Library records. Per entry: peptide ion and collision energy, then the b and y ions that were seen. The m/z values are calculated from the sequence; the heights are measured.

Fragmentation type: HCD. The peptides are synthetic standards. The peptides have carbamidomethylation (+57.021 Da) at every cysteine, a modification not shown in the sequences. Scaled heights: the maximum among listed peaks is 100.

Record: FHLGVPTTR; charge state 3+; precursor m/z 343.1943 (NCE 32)
[175.119,48] "y1";
[237.637,29] "y4(2+)";
[276.167,26] "y2";
[285.135,100] "b2";
[377.214,90] "y3";
[398.219,28] "b3";
[455.240,27] "b4";
[474.267,52] "y4";
[554.309,9] "b5"

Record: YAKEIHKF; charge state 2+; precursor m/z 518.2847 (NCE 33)
[166.086,26] "y1";
[235.108,55] "b2";
[294.181,99] "y2";
[401.235,63] "y6(2+)";
[431.240,56] "y3";
[435.745,100] "b7(2+)";
[436.753,78] "y7(2+)";
[492.245,36] "b4";
[544.324,32] "y4";
[673.367,46] "y5";
[742.388,52] "b6";
[801.462,99] "y6";
[872.499,61] "y7"

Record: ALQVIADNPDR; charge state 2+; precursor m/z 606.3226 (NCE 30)
[175.119,10] "y1";
[185.128,24] "b2";
[290.146,3] "y2";
[313.187,74] "b3";
[387.199,13] "y3";
[400.698,2] "y7(2+)";
[412.255,34] "b4";
[501.242,29] "y4";
[514.262,4] "y9(2+)";
[525.340,8] "b5";
[596.377,2] "b6";
[616.269,31] "y5";
[687.306,86] "y6";
[800.390,100] "y7";
[899.458,69] "y8";
[1027.517,17] "y9"

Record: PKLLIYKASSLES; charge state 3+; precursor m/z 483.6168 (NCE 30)
[106.050,100] "y1";
[226.155,40] "b2";
[235.092,8] "y2";
[283.207,1] "b5(2+)";
[339.239,30] "b3";
[428.786,3] "b7(2+)";
[452.323,27] "b4";
[464.305,4] "b8(2+)";
[507.821,5] "b9(2+)";
[551.337,34] "b10(2+)";
[565.407,32] "b5";
[607.879,32] "b11(2+)";
[672.400,13] "b12(2+)";
[728.471,18] "b6";
[856.565,5] "b7";
[884.436,2] "y8";
[927.603,4] "b8";
[1014.635,2] "b9";
[1101.667,4] "b10"

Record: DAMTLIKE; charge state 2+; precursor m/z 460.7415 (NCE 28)
[148.060,21] "y1";
[187.071,56] "b2";
[276.155,84] "y2";
[302.189,2] "y5(2+)";
[318.112,14] "b3";
[367.709,18] "y6(2+)";
[389.239,34] "y3";
[419.159,12] "b4";
[502.324,34] "y4";
[532.244,10] "b5";
[603.371,100] "y5";
[645.328,3] "b6";
[734.412,58] "y6";
[805.449,2] "y7"

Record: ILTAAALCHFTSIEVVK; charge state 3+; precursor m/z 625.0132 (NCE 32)
[147.113,41] "y1";
[173.128,10] "y3(2+)";
[227.175,56] "b2";
[246.181,31] "y2";
[328.223,9] "b3";
[345.250,12] "y3";
[474.292,9] "y4";
[530.295,14] "y9(2+)";
[610.311,19] "y10(2+)";
[666.853,14] "y11(2+)";
[674.408,6] "y6";
[702.371,27] "y12(2+)";
[737.890,45] "y13(2+)";
[773.408,32] "y14(2+)";
[775.456,21] "y7";
[823.932,100] "y15(2+)";
[880.474,18] "y16(2+)";
[922.524,17] "y8";
[1059.583,19] "y9";
[1219.614,19] "y10";
[1332.698,4] "y11";
[1403.735,3] "y12"

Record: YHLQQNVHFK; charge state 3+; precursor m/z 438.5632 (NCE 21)
[147.113,9] "y1";
[216.124,6] "y3(2+)";
[265.658,5] "y4(2+)";
[271.640,7] "b4(2+)";
[294.181,26] "y2";
[301.130,75] "b2";
[322.679,5] "y5(2+)";
[335.669,8] "b5(2+)";
[386.709,6] "y6(2+)";
[392.690,14] "b6(2+)";
[414.214,20] "b3";
[431.240,54] "y3";
[442.225,23] "b7(2+)";
[450.738,13] "y7(2+)";
[507.280,100] "y8(2+)";
[510.754,19] "b8(2+)";
[530.309,22] "y4";
[542.272,22] "b4";
[575.809,40] "y9(2+)";
[584.288,6] "b9(2+)";
[644.352,22] "y5";
[670.331,9] "b5";
[772.410,13] "y6";
[784.374,13] "b6";
[883.442,6] "b7";
[900.469,1] "y7"